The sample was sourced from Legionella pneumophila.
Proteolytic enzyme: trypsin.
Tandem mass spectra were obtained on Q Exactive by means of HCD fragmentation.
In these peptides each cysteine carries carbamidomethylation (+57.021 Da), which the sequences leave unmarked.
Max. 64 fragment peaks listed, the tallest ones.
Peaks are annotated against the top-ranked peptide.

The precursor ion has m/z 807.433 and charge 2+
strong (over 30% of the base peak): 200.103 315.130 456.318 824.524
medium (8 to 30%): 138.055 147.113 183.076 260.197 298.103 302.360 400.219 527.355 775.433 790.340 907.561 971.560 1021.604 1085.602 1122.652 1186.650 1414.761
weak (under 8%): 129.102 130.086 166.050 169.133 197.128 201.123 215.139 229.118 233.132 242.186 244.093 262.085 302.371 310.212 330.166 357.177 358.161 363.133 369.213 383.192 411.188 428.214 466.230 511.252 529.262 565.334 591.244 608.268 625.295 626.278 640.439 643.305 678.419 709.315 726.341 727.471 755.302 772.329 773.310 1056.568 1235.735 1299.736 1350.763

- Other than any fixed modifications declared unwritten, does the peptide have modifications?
  Yes. Present: oxidation on M7.

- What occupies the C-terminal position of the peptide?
  Lysine (K).

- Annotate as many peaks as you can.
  [(129.102, "y1-H2O"), (130.086, "y1-NH3"), (147.113, "y1"), (169.133, "int PV-CO"), (183.076, "b2-NH3"), (197.128, "int PV"), (200.103, "b2"), (201.123, "int SL"), (215.139, "int LT"), (229.118, "int DL"), (242.186, "y2-H2O"), (244.093, "int QD"), (260.197, "y2"), (262.085, "int NM(ox)"), (298.103, "b3-NH3"), (310.212, "int PVL"), (315.130, "b3"), (330.166, "int DLT"), (357.177, "int QDL"), (363.133, "int TNM(ox)"), (369.213, "int PSLA"), (400.219, "a4"), (411.188, "b4-NH3"), (428.214, "b4"), (456.318, "y4"), (511.252, "b5-H2O"), (527.355, "y5"), (529.262, "b5"), (565.334, "int PSLAPV"), (625.295, "b6-H2O"), (626.278, "b6-NH3"), (640.439, "y6"), (643.305, "b6"), (726.341, "b7-CH4SO"), (727.471, "y7"), (772.329, "b7-H2O"), (773.310, "b7-NH3"), (775.433, "precursor-CH4SO^2+"), (790.340, "b7"), (824.524, "y8"), (907.561, "y9-CH4SO"), (971.560, "y9"), (1021.604, "y10-CH4SO"), (1085.602, "y10"), (1122.652, "y11-CH4SO"), (1186.650, "y11"), (1235.735, "y12-CH4SO"), (1299.736, "y12"), (1350.763, "y13-CH4SO"), (1414.761, "y13")]

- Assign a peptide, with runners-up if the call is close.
  AQDLTNM(ox)PSLAPVLK
Probability correct: 0.99
Other candidates: nothing close

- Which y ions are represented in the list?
  y1, y2, y4, y5, y6, y7, y8, y9, y10, y11, y12 and y13.

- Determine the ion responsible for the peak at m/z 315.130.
  m/z 315.130 corresponds to b3, i.e. the first 3 residues (AQD), charge 1+.

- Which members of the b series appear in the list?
  b2, b3, b4, b5, b6 and b7.